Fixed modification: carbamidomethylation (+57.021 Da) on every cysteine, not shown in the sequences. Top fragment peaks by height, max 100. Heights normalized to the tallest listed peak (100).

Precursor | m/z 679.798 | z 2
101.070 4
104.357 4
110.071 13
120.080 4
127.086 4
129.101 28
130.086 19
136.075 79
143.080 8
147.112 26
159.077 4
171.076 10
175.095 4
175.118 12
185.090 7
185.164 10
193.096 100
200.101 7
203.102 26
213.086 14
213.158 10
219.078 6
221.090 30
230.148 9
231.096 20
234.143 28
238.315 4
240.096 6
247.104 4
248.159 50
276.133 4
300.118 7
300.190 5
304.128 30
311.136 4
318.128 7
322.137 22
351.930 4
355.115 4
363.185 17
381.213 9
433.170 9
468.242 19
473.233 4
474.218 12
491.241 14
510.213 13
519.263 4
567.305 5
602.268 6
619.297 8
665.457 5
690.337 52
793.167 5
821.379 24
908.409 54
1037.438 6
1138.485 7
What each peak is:
y1: 147.112
y2: 248.159
y3: 363.185
y4: 491.241
y5: 619.297
y6: 690.337
y7: 821.379
y8: 908.409
y9: 1037.438
y10: 1138.485
b2: 221.090
b3: 322.137
y1-H2O: 129.101
y1-NH3: 130.086
y2-H2O: 230.148
y4-H2O: 473.233
y4-NH3: 474.218
y5-NH3: 602.268
b3-H2O: 304.128
b4-H2O: 433.170
a2: 193.096
int AQ: 200.101
int TE-CO: 203.102
int TE-H2O: 213.086
int SM: 219.078
int TE: 231.096
int TES-H2O: 300.118
int TES: 318.128
Q immonium: 101.070
Y immonium: 136.075
Peptide call: GYTESMAQQDTK
Chance of being right: 99%
Not ruled out: none
Mods: none
Molecular formula: C55H87N15O23S
Calculated mass: 1357.5820 Da
Backbone bonds with an ion: 10 of 11
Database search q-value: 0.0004

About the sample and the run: The protease here was trypsin. Source instrument: Q Exactive. The peak lists were processed by MaxQuant, which moves fragments of known charge to their 1+ m/z.